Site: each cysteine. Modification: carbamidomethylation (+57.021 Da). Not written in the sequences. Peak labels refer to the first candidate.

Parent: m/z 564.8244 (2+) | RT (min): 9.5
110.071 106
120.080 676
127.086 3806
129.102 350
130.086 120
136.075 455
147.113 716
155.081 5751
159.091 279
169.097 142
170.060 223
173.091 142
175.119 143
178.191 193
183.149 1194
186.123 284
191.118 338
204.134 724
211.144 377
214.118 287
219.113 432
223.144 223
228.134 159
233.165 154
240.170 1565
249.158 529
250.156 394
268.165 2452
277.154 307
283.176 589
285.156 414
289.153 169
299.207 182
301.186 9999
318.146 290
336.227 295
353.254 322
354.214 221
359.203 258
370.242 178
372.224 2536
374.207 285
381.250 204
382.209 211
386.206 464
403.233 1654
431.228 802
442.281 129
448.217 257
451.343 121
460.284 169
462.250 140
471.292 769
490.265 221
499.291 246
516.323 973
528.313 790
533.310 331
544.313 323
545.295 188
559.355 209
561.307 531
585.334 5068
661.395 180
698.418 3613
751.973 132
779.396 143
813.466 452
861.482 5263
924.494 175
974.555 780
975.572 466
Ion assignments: y1 +K = 147.11; y2 +G = 204.13; y3 +P = 301.19; y4 +A = 372.22; y5 +V = 471.29; y6 +G = 528.31; y7 +G = 585.33; y8 +L = 698.42; y9 +Y = 861.48; b2 +GP = 155.08; b3 +I = 268.17; b4 +Y = 431.23; b5 +L = 544.31; y1-H2O = 129.10; y1-NH3 = 130.09; y2-H2O = 186.12; y3-H2O = 283.18; y4-H2O = 354.21; b3-H2O = 250.16; a2 = 127.09; a3 = 240.17; a4 = 403.23; int(AP) = 169.10; int(PI-CO) = 183.15; int(PI) = 211.14; int(GGV) = 214.12; int(LGG) = 228.13; int(IY-CO) = 249.16; int(IY) = 277.15; int(GGVA) = 285.16; int(PIY) = 374.21; Imm-Y = 136.08
Peptide call: GPIYLGGVAPGK
Conf.: 99%
Chemical formula: C53H85N13O14; Monoisotopic mass: 1127.6339 Da; Share of listed intensity explained: 82%; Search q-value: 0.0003; Measured neutral mass: 1127.634 Da; Residues whose order the peaks leave open: G1-P2

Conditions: Enzymatic digestion was performed using trypsin. Note that the instrument was Orbitrap Fusion Lumos.